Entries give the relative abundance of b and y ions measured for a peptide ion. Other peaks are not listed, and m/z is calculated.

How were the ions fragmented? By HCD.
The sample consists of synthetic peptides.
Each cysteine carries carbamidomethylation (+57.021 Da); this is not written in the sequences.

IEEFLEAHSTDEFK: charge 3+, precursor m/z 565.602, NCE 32
147.113 39 y1
243.134 100 b2
294.181 65 y2
372.177 15 b3
423.224 17 y3
432.198 16 y7++
467.717 18 y8++
519.245 11 b4
532.238 22 y9++
538.251 8 y4
588.780 39 y10++
639.298 17 y5
662.314 49 y11++
726.330 56 y6
726.836 60 y12++
791.357 52 y13++
863.389 52 y7
934.427 50 y8
1063.469 46 y9
1176.553 20 y10
1323.622 4 y11

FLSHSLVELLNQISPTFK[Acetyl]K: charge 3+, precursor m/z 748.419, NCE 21
147.113 9 y1
317.218 7 y2
331.697 7 y5++
375.213 4 y6++
495.785 3 y8++
513.785 17 b9++
552.806 14 y9++
570.327 17 b10++
609.348 7 y10++
627.348 17 b11++
662.387 41 y5
691.377 77 b12++
747.919 73 b13++
749.419 100 y6
784.435 7 b7
791.435 14 b14++
862.503 40 y7
913.478 12 b8
990.562 10 y8
1026.562 26 b9
1049.073 4 b18++
1104.605 18 y9
1139.646 24 b10
1253.689 7 b11
1381.747 4 b12

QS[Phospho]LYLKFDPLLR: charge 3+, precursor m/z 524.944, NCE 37
175.119 10 y1
249.674 11 y4++
288.203 9 y2
401.287 11 y3
444.769 10 y7++
498.340 100 y4
501.311 3 y8++
582.842 3 y9++
613.367 12 y5
760.435 23 y6
888.530 9 y7
1001.614 2 y8

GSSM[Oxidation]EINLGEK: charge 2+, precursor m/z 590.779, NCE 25
145.061 8 b2
147.113 20 y1
276.155 5 y2
333.177 34 y3
379.128 8 b4
446.261 18 y4
475.237 40 y8++
508.171 9 b5
518.753 100 y9++
560.304 67 y5
562.269 25 y10++
621.255 10 b6
673.388 54 y6
802.430 81 y7
848.382 8 b8
949.466 29 y8
1034.446 3 b10
1036.498 14 y9

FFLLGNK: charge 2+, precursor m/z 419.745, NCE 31
147.113 15 y1
261.156 34 y2
295.144 45 b2
318.177 78 y3
408.228 4 b3
431.261 71 y4
544.345 100 y5
691.414 34 y6

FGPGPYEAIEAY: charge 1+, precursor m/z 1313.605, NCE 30
359.171 26 b4
456.224 14 b5
619.287 61 b6
748.330 56 b7
819.367 100 b8
932.451 69 b9
955.441 15 y8
1061.494 26 b10
1109.515 71 y10
1132.531 26 b11
1166.536 19 y11

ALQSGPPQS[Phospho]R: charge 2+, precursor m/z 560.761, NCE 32
175.119 16 y1
185.128 55 b2
313.187 35 b3
332.644 17 y5++
342.117 9 y2
361.155 11 y6++
400.219 13 b4
457.241 8 b5
468.700 9 y8++
470.176 4 y3
567.229 32 y4
664.281 75 y5
721.303 59 y6
808.335 100 y7
936.393 5 y8

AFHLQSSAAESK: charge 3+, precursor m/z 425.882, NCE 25
147.113 8 y1
217.616 8 y4++
219.113 3 b2
234.145 57 y2
253.134 9 y5++
296.650 6 y6++
299.161 14 b5++
340.167 4 y7++
342.677 8 b6++
356.172 26 b3
363.187 28 y3
386.193 5 b7++
404.196 5 y8++
421.711 2 b8++
434.225 96 y4
469.256 17 b4
505.262 100 y5
529.267 11 y10++
592.294 39 y6
597.314 22 b5
602.801 16 y11++
679.326 35 y7
684.346 13 b6
771.378 6 b7
807.384 3 y8
842.416 4 b8
913.453 1 b9
920.468 3 y9

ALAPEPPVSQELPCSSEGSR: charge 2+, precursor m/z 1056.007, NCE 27
185.128 4 b2
256.166 4 b3
319.172 2 y3
482.261 4 b5
535.247 1 y5
622.279 1 y6
775.435 3 b8
815.380 100 y15++
862.467 1 b9
879.362 20 y8
928.428 36 y17++
963.947 13 y18++
992.447 4 y9
1121.489 3 y10
1232.652 4 b12
1249.548 2 y11
1336.580 5 y12
1532.701 3 y14
1629.754 9 y15
1855.849 1 y17

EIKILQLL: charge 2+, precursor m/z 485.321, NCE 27
132.102 100 y1
243.134 7 b2
245.186 80 y2
363.231 7 b6++
371.229 6 b3
373.245 6 y3
419.773 2 b7++
484.313 18 b4
597.397 24 b5
725.456 74 b6
727.508 39 y6
838.540 24 b7
840.592 3 y7

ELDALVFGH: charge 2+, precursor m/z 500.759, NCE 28
156.077 90 y1
213.098 69 y2
243.134 21 b2
358.161 16 b3
360.167 100 y3
459.235 94 y4
572.319 50 y5
643.356 20 y6
758.383 27 y7

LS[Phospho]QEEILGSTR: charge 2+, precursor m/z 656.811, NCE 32
175.119 11 y1
276.167 6 y2
281.090 2 b2
363.199 11 y3
420.220 94 y4
533.304 100 y5
646.388 65 y6
775.431 82 y7
904.473 61 y8
1032.532 11 y9
1199.530 3 y10

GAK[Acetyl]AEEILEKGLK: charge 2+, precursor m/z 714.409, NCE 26
129.066 4 b2
147.113 15 y1
299.171 90 b3
317.218 22 y3
370.208 23 b4
371.193 3 b7++
445.313 21 y4
499.251 9 b5
574.356 16 y5
584.814 3 b11++
628.294 10 b6
650.380 79 y11++
685.898 16 y12++
687.440 25 y6
741.378 10 b7
800.524 22 y7
854.462 9 b8
929.567 36 y8
983.504 14 b9
1058.609 68 y9
1129.646 100 y10
1168.621 3 b11
1281.705 14 b12
1299.752 4 y11

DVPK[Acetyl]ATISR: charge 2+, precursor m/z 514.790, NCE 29
215.103 4 b2
407.743 100 y7++
476.283 2 y4
547.320 10 y5
717.425 4 y6
814.478 27 y7